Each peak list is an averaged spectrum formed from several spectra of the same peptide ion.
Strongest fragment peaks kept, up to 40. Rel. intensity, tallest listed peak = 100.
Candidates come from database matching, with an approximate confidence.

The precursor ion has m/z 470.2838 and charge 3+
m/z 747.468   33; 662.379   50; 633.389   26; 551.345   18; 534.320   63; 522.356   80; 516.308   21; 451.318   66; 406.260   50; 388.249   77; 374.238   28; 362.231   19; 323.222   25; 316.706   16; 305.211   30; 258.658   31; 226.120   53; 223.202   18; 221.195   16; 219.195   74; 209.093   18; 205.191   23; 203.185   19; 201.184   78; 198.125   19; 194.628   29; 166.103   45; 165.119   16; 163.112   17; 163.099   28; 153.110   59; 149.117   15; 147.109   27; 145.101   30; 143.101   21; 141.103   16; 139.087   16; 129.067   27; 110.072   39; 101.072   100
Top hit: (+304.21)-TQQPQAK(+304.21)
Conf.: secure
Elemental formula: C47[13C]14H105N17[15N]2O18 | Monoisotopic mass: 1407.8295 Da | Explained intensity: 38%
Peaks accounted for: 101.072 [Q immonium], 305.211 [whole tag], 374.238 [y4(2+)], 406.260 [b1], 451.318 [y1], 516.308 [b2-H2O], 522.356 [y2], 534.320 [b2], 633.389 [y3-NH3], 662.379 [b3], 747.468 [y4]

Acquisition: Organism of origin: Escherichia coli. The spectra were recorded with HCD fragmentation.